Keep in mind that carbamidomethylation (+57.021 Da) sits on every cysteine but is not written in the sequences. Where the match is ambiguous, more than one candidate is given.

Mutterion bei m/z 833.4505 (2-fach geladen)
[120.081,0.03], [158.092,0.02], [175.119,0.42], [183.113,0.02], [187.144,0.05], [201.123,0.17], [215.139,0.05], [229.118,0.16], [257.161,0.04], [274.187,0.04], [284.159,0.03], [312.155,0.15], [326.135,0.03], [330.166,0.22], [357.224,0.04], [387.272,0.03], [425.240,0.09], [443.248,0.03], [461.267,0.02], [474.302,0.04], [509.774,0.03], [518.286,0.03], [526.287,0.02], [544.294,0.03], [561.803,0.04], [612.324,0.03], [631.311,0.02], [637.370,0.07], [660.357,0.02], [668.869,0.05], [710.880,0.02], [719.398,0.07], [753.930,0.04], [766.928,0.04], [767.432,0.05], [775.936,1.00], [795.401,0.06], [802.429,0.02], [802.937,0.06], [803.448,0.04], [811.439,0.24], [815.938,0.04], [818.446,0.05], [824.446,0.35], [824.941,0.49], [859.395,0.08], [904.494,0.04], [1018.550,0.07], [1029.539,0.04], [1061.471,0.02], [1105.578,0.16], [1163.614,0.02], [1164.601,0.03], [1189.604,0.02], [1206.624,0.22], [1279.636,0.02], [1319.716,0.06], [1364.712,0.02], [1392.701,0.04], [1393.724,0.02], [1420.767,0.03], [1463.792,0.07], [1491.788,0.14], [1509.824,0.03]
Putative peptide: DLTLTSNQRYSLVR - 99%
Modifications: none; Calculated mass: 1664.8846 Da; Precursor error: +1.1 ppm; Bond coverage: 12 of 13
Assigned peaks:
175.119,y_1
274.187,y_2
387.272,y_3
474.302,y_4
637.370,y_5
461.267,y_7^2
518.286,y_8^2
561.803,y_9^2
612.324,y_10^2
668.869,y_11^2
719.398,y_12^2
775.936,y_13^2
229.118,b_2
330.166,b_3
443.248,b_4
544.294,b_5
1029.539,b_9
1279.636,b_11
1392.701,b_12
1491.788,b_13
158.092,y_1-NH3
257.161,y_2-NH3
904.494,y_7-NH3
1018.550,y_8-NH3
509.774,y_8-NH3^2
1105.578,y_9-NH3
1206.624,y_10-NH3
1319.716,y_11-NH3
660.357,y_11-NH3^2
1420.767,y_12-NH3
710.880,y_12-NH3^2
766.928,y_13-H2O^2
767.432,y_13-NH3^2
312.155,b_3-H2O
425.240,b_4-H2O
526.287,b_5-H2O
631.311,b_11-H2O^2
201.123,a_2
1364.712,a_12
1463.792,a_13
824.446,precursor-H2O^2
824.941,precursor-NH3^2
187.144,internal LT-CO
215.139,internal LT

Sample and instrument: Conditions of this sample: run type: standard. Peptides were fragmented with HCD. Origin: chemical peptide synthesis.